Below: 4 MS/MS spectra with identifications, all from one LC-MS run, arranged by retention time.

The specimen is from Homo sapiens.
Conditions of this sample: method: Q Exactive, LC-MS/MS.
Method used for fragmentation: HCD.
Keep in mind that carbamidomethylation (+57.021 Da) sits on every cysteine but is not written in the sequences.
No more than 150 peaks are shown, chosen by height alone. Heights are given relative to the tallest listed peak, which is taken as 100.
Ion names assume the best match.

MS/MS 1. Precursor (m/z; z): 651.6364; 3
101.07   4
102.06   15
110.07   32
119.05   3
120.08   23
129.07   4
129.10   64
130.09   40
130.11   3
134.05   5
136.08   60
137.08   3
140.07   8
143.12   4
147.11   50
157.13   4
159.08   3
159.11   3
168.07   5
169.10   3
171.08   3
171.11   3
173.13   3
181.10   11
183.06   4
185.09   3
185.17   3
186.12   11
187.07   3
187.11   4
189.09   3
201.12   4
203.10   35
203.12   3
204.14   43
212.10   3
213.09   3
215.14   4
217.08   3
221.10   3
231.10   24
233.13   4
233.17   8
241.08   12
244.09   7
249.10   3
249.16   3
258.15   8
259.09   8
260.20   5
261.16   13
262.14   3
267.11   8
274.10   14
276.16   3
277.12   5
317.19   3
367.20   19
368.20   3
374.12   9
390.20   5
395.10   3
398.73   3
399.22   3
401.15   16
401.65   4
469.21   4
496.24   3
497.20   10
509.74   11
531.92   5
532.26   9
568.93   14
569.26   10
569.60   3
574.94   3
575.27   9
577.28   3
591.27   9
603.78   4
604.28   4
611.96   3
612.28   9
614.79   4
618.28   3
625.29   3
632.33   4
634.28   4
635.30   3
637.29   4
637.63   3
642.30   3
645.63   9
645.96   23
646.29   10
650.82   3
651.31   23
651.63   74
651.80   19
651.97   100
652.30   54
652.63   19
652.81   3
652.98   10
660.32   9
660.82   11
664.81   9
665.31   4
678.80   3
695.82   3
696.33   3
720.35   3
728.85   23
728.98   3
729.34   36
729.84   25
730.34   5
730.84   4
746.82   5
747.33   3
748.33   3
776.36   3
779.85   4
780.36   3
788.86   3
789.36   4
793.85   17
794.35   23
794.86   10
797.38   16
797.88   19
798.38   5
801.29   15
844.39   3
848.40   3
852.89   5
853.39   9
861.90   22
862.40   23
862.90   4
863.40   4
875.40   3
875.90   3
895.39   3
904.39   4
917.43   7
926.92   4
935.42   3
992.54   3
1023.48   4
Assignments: {"102.06": "imm. E", "110.07": "imm. H", "120.08": "imm. F", "129.10": "y1-H2O", "130.09": "y1-NH3", "130.11": "y1-H2O M+1", "136.08": "imm. Y", "137.08": "imm. Y M+1", "147.11": "y1", "186.12": "y2-H2O", "187.11": "y2-NH3", "203.10": "a2", "204.14": "y2", "213.09": "b2-H2O", "231.10": "b2", "241.08": "internal EE-H2O", "249.10": "internal EH-H2O", "259.09": "internal EE", "267.11": "internal EH", "277.12": "internal FE", "367.20": "y3", "368.20": "y3 M+1", "496.24": "y4", "497.20": "b4", "509.74": "b8^2", "531.92": "y12^3", "532.26": "y12^3 M+1", "574.94": "y13^3", "591.27": "b9^2", "603.78": "y9^2", "604.28": "y9^2 M+1", "625.29": "y5", "645.63": "parent-H2O^3", "645.96": "parent-NH3^3", "646.29": "parent-NH3^3 M+1", "651.63": "parent^3", "651.97": "parent^3 M+1", "652.30": "parent^3 M+2", "652.63": "parent^3 M+3", "660.32": "y10^2", "660.82": "y10^2 M+1", "664.81": "b10^2", "665.31": "b10^2 M+1", "720.35": "y11-NH3^2", "728.85": "y11^2", "729.34": "b6-H2O", "730.34": "b6-H2O M+1", "788.86": "y12-NH3^2", "793.85": "b12^2", "794.35": "b12^2 M+1", "794.86": "b12^2 M+2", "797.38": "y12^2", "797.88": "y12^2 M+1", "798.38": "y12^2 M+2", "852.89": "y13-H2O^2", "853.39": "y13-NH3^2", "861.90": "y13^2", "862.40": "y13^2 M+1", "862.90": "y13^2 M+2", "863.40": "y13^2 M+3", "895.39": "b14-NH3^2", "917.43": "y14-H2O^2", "935.42": "y7"}
Top candidate: TEEHHLRDYFEEYGK (confident)

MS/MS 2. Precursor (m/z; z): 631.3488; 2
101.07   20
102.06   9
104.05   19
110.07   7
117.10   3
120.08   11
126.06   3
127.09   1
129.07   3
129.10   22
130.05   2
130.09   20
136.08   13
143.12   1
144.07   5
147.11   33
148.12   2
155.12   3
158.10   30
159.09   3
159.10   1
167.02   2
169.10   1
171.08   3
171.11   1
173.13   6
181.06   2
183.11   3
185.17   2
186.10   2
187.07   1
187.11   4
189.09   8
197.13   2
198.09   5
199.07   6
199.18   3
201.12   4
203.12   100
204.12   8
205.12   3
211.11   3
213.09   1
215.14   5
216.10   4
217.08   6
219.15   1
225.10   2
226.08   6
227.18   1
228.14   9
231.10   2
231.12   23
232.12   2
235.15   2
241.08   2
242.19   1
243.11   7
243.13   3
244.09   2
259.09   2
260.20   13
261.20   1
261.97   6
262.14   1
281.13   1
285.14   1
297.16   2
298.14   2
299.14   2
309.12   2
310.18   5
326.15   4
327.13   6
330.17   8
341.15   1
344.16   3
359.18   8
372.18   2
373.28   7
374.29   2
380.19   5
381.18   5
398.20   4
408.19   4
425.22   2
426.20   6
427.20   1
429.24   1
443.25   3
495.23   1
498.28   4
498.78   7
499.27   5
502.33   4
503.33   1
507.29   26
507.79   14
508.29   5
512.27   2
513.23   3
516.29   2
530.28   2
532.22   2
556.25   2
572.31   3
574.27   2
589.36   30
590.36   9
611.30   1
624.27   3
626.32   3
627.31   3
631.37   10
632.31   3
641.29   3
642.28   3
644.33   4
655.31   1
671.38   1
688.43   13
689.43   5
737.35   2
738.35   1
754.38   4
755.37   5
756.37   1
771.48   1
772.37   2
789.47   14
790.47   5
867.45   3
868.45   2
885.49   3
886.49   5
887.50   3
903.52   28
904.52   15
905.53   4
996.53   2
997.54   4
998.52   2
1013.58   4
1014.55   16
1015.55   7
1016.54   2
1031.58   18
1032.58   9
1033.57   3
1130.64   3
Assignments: {"101.07": "imm. Q", "102.06": "imm. E", "104.05": "imm. M", "129.10": "y1-H2O", "130.09": "y1-NH3", "147.11": "y1", "148.12": "y1 M+1", "169.10": "internal VS-H2O", "173.13": "internal TV-CO", "183.11": "internal TV-H2O", "187.11": "internal VS", "189.09": "internal SE-CO", "198.09": "internal NT-H2O", "199.07": "internal SE-H2O", "199.18": "internal LI-CO", "201.12": "internal TV", "203.12": "a2", "204.12": "a2 M+1", "215.14": "internal EL-CO", "216.10": "internal NT", "217.08": "internal SE", "227.18": "internal LI", "228.14": "internal VQ", "231.12": "b2", "232.12": "b2 M+1", "242.19": "y2-H2O", "243.11": "internal QN", "243.13": "internal EL", "260.20": "y2", "261.20": "y2 M+1", "326.15": "internal QNT-H2O", "330.17": "internal SEL", "344.16": "internal QNT", "359.18": "b3", "373.28": "y3", "374.29": "y3 M+1", "429.24": "internal VSEL", "443.25": "internal SELI", "502.33": "y4", "503.33": "y4 M+1", "507.29": "y9-H2O^2", "507.79": "y9-H2O^2 M+1", "508.29": "y9-H2O^2 M+2", "516.29": "y9^2", "574.27": "b5", "589.36": "y5", "590.36": "y5 M+1", "688.43": "y6", "689.43": "y6 M+1", "789.47": "y7", "790.47": "y7 M+1", "886.49": "y8-NH3", "887.50": "y8-NH3 M+1", "903.52": "y8", "904.52": "y8 M+1", "905.53": "y8 M+2", "1014.55": "y9-NH3", "1015.55": "y9-NH3 M+1", "1031.58": "y9", "1032.58": "y9 M+1", "1130.64": "y10"}
Top candidate: MVQNTVSELIK (confident)

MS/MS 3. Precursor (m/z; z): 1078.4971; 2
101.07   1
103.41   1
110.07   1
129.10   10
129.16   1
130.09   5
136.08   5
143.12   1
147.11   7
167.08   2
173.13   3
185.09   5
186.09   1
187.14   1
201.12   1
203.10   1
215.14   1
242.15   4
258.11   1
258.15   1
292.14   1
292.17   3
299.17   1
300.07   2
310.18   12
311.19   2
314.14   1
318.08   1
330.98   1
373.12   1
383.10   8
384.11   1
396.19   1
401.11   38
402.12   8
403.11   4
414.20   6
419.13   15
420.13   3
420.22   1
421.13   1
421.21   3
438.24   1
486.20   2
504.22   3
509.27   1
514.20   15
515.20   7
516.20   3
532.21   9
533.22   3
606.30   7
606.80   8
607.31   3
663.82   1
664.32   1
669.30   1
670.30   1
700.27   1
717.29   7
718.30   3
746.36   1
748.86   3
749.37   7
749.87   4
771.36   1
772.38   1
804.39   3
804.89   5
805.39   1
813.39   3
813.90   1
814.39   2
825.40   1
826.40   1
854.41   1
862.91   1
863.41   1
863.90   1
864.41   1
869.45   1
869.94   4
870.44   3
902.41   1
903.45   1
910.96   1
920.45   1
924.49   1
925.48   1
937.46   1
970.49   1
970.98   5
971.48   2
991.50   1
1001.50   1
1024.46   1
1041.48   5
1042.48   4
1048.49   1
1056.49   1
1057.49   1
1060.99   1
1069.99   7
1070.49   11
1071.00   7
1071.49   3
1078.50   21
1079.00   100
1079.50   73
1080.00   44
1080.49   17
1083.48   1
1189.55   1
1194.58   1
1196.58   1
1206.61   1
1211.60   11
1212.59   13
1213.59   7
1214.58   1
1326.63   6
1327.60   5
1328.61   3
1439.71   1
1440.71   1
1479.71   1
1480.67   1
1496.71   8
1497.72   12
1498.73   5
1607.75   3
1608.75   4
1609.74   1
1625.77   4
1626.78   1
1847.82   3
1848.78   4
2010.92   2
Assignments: {"101.07": "imm. Q", "129.10": "y1-H2O", "130.09": "y1-NH3", "136.08": "imm. Y", "147.11": "y1", "258.15": "internal GLS", "292.17": "y2-H2O", "299.17": "internal QGL", "310.18": "y2", "414.20": "internal QGLD", "420.22": "y3-H2O", "421.21": "y3-NH3", "438.24": "y3", "509.27": "y4", "533.22": "internal SERC", "606.30": "y10^2", "606.80": "y10^2 M+1", "607.31": "y10^2 M+2", "663.82": "y11^2", "664.32": "y11^2 M+1", "669.30": "y5", "670.30": "y5 M+1", "700.27": "b7-NH3", "748.86": "y13^2", "804.39": "y14-NH3^2", "804.89": "y14-NH3^2 M+1", "805.39": "y14-NH3^2 M+2", "825.40": "y6", "826.40": "y6 M+1", "854.41": "y15-H2O^2", "1024.46": "y8-NH3", "1041.48": "y8", "1042.48": "y8 M+1", "1069.99": "parent-NH3^2", "1070.49": "parent-NH3^2 M+1", "1078.50": "parent^2", "1194.58": "y10-NH3", "1211.60": "y10", "1212.59": "y10 M+1", "1213.59": "y10 M+2", "1326.63": "y11", "1439.71": "y12", "1440.71": "y12 M+1", "1479.71": "y13-NH3", "1496.71": "y13", "1497.72": "y13 M+1", "1498.73": "y13 M+2", "1607.75": "y14-NH3", "1608.75": "y14-NH3 M+1"}
Top candidate: [Acetyl]-GETTTQGLDGLSERCAQYK (fairly confident)

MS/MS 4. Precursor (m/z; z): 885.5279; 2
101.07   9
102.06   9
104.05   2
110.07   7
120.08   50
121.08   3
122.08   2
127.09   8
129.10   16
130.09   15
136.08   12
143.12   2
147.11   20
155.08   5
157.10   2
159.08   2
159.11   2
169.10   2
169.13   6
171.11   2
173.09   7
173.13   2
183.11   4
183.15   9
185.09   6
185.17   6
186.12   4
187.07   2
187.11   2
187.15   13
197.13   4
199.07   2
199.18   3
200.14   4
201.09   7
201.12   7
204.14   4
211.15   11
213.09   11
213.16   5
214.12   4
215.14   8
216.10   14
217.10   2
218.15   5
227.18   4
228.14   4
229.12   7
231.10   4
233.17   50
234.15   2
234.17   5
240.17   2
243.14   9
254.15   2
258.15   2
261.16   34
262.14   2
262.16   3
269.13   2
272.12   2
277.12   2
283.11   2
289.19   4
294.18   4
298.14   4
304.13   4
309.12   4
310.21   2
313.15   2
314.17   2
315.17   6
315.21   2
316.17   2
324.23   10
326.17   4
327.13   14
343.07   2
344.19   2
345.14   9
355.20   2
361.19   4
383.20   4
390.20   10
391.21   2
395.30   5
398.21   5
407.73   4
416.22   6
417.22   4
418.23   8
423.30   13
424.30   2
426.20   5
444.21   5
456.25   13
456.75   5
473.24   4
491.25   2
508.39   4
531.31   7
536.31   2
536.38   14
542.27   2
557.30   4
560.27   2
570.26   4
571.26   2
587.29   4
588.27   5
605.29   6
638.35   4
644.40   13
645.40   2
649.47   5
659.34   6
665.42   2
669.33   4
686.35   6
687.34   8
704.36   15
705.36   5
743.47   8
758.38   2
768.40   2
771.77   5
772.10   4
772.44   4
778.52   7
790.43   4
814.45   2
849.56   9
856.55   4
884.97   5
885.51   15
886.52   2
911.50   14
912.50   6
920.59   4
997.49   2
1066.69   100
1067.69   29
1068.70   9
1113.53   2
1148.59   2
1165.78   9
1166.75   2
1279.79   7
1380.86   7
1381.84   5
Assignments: {"102.06": "imm. E", "120.08": "imm. F", "121.08": "imm. F M+1", "129.10": "y1-H2O", "130.09": "y1-NH3", "147.11": "y1", "169.13": "internal VP-CO", "173.09": "internal EA-CO", "183.15": "internal PL-CO", "185.17": "internal LV-CO", "186.12": "internal NV-CO", "197.13": "internal VP", "199.18": "internal LL-CO", "200.14": "y2-H2O", "201.09": "internal EA", "201.12": "y2-NH3", "211.15": "internal PL", "213.09": "internal ET-H2O", "213.16": "internal LV", "214.12": "internal NV", "215.14": "internal LE-CO", "216.10": "internal TN", "218.15": "y2", "227.18": "internal LL", "231.10": "internal ET", "233.17": "a2", "234.17": "a2 M+1", "243.14": "internal LE", "261.16": "b2", "262.16": "b2 M+1", "272.12": "internal EAA", "289.19": "y3", "310.21": "internal VPL", "314.17": "internal IEA", "315.17": "internal TNV", "316.17": "internal TNV M+1", "324.23": "internal PLL", "326.17": "internal LET-H2O", "327.13": "internal ETN-H2O", "344.19": "internal LET", "345.14": "internal ETN", "390.20": "b3", "391.21": "b3 M+1", "418.23": "y4", "423.30": "internal VPLL", "424.30": "internal VPLL M+1", "444.21": "internal ETNV", "473.24": "b4-H2O", "491.25": "b4", "531.31": "y5", "536.38": "internal PLLVL", "587.29": "b5-H2O", "588.27": "b5-NH3", "605.29": "b5", "644.40": "y6", "645.40": "y6 M+1", "649.47": "internal PLLVLI", "686.35": "b6-H2O", "687.34": "b6-NH3", "704.36": "b6", "705.36": "b6 M+1", "743.47": "y7", "856.55": "y8", "1066.69": "y10", "1067.69": "y10 M+1", "1068.70": "y10 M+2", "1279.79": "y12", "1380.86": "y13"}
Top candidate: FLETNVPLLVLIEAAK (confident)